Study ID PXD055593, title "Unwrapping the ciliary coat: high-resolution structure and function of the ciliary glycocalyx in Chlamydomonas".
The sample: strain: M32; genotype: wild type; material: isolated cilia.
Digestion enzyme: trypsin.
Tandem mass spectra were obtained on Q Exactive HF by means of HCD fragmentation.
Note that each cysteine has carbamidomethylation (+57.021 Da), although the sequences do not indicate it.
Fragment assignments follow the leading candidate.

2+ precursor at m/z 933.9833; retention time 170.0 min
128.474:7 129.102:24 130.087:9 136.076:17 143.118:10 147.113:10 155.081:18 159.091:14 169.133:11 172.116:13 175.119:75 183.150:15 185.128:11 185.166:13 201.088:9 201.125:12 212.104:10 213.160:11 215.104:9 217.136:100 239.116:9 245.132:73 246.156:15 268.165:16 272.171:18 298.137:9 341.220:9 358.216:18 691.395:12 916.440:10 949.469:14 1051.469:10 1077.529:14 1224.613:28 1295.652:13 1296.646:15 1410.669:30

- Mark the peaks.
  175.119 = y1 | 246.156 = y2 | 691.395 = y7 | 949.469 = y9 | 1077.529 = y10 | 1224.613 = y11 | 1295.652 = y12 | 1410.669 = y13 | 245.132 = b2 | 358.216 = b3 | 217.136 = a2 | 185.166 = int. LV-CO | 201.088 = int. EA | 213.160 = int. LV | 215.104 = int. VD | 1296.646 = y12+i

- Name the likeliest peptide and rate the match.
  MLLVDAFQEEAFVAGAR [99%]

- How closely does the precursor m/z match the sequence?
  theoretical_mz=933.9746; error=+9.4 ppm.